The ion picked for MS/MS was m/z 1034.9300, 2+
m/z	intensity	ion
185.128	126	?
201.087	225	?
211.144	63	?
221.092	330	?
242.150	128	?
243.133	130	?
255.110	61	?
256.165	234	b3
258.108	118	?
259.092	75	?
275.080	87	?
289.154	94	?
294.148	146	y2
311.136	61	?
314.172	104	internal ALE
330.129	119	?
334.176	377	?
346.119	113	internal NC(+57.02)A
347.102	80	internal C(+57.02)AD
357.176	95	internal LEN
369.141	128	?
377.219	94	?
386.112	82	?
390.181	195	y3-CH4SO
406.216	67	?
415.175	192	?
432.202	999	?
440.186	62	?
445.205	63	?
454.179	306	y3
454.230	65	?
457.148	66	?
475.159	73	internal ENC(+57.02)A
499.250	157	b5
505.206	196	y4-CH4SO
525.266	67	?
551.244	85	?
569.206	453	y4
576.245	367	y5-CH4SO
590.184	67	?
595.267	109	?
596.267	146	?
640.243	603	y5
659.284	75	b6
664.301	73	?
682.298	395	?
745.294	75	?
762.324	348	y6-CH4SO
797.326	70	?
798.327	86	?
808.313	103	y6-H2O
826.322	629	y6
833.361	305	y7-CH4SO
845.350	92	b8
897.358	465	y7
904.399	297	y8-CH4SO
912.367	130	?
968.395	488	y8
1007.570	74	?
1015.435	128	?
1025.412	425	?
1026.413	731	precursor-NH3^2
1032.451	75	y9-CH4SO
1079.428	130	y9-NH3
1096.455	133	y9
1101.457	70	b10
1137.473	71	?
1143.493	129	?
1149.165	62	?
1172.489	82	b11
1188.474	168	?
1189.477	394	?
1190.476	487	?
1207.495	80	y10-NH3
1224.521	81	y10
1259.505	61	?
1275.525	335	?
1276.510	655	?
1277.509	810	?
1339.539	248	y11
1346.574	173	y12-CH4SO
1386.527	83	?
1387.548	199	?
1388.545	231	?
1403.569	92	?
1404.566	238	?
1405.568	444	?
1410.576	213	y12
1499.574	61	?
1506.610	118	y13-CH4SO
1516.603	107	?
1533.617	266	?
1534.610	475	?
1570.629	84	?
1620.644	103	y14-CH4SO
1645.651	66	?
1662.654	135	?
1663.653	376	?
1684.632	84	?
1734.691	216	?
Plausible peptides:
  AALENC(+57.02)ADQQAAWADC(+57.02)M(+15.99)K (prob. 0.99)
PTMs: carbamidomethylation on C6, carbamidomethylation on C16 and oxidation on M17
Chemical formula: C83H129N25O31S3
Error: +0.3 ppm
Cleavages seen: 13 of 17
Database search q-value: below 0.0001
Protein match: Autophagy-related protein 6 (CTHT_0054680, G0SBT1)
Residues: 131-148
Species: Chaetomium thermophilum
Measured neutral mass: 2067.845 Da
Stretches of unproven order: A1-L3, E4-N5, M17-K18

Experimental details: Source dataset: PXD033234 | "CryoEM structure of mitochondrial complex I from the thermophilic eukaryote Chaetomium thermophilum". This one is from Thermochaetoides thermophila. Recorded for this sample: material: purified mitochondrial complex I. The protein sample was treated with trypsin for digestion. Which instrument and fragmentation? Orbitrap Fusion Lumos and HCD.